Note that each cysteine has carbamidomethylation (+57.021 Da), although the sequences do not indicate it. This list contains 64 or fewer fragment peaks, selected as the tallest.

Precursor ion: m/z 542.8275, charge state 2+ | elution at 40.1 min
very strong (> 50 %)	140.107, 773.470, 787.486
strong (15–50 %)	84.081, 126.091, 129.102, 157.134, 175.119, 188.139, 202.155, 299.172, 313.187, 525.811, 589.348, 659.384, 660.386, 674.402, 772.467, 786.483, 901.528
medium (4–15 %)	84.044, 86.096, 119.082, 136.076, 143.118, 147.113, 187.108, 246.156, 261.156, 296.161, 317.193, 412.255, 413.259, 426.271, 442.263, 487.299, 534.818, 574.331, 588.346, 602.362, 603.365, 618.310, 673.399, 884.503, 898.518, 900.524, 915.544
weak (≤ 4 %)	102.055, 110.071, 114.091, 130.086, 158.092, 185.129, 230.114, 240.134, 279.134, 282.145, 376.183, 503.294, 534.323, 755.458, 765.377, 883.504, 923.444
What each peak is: 175.119: y1 | 659.384: y5 | 772.467: y6 | 900.524: y8 | 313.187: b3 | 426.271: b4 | 158.092: y1-NH3 | 413.259: y3-H2O | 883.504: y8-NH3 | 296.161: b3-NH3 | 157.134: a1 | 84.044: Imm-Q-NH3 | 84.081: Imm-K-NH3 | 86.096: Imm-L/I
Proposed sequence: K(+56.03)GAIIDKQR
P(correct): 0.90
Elemental formula: C47H85N15O14
Calculated mass: 1083.6400 Da
Share of listed intensity explained: 24%
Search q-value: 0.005
Measured neutral mass: 1083.640 Da
Order not fixed by the main ion series: G2-A3, I5-Q8

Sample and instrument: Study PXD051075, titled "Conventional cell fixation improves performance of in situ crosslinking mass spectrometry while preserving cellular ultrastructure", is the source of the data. Species listed for the study: Escherichia coli and Homo sapiens. The sample: strain: A549; material: cells; treatment: 4% formaldehyde fixation; dose: 1 mM labeling reagent; time: 30 min labeling; medium: Ham's F-12K with 10% FBS. Protease used: trypsin. The peptide ions were fragmented by HCD; the mass spectrometer was Orbitrap Eclipse.